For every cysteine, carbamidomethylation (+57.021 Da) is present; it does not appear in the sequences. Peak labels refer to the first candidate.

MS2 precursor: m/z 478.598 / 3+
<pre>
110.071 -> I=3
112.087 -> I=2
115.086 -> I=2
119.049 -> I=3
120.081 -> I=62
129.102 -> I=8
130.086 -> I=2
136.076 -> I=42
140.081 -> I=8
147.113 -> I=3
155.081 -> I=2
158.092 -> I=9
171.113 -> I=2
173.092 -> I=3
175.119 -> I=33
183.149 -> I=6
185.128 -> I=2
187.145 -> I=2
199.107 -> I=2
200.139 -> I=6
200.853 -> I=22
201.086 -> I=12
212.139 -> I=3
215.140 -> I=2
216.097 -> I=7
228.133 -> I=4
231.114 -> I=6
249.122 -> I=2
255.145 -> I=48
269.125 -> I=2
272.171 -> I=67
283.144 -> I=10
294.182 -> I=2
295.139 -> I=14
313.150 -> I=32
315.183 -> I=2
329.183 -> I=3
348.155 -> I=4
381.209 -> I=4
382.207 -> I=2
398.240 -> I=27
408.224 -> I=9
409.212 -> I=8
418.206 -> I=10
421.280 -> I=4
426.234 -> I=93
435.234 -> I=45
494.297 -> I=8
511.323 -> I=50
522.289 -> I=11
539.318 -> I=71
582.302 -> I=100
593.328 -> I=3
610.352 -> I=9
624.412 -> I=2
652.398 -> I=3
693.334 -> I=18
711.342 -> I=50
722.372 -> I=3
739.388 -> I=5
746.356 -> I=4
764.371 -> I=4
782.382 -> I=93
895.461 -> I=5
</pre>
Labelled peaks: 175.119: y1 +R; 272.171: y2 +P; 435.234: y3 +Y; 582.302: y4 +F; 711.342: y5 +E; 782.382: y6 +A; 895.461: y7 +L; 426.234: b4; 539.318: b5 +I; 652.398: b6 +L; 158.092: y1-NH3; 255.145: y2-NH3; 418.206: y3-NH3; 283.144: y4-NH3^2; 693.334: y5-H2O; 764.371: y6-H2O; 294.182: b3-H2O; 408.224: b4-H2O; 409.212: b4-NH3; 522.289: b5-NH3; 183.149: a2; 398.240: a4; 511.323: a5; 171.113: int. PT-CO; 173.092: int. AE-CO; 185.128: int. LA; 199.107: int. PT; 200.139: int. NI-CO; 201.086: int. AE; 216.097: int. TN; 228.133: int. NI; 295.139: int. PTN-H2O; 313.150: int. PTN; 329.183: int. TNI; 348.155: int. AEF; 610.352: int. PTNILA; 112.087: immonium R-NH3; 120.081: immonium F; 136.076: immonium Y
ID: IPTNILAEFYPR
P(correct): 0.99
Modified residues: none; Formula: C68H104N16O18; Intensity explained: 90%; Bond coverage: 8 of 11; Source protein: Vacuolar proton pump subunit B (551721, A0A7M7RAS0); Position in protein: 480-491; Protein's organism: Apis mellifera

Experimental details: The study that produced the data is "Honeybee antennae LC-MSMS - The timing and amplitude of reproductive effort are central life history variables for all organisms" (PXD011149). Species of origin: Apis mellifera. Enzyme: trypsin. Measured on Q Exactive.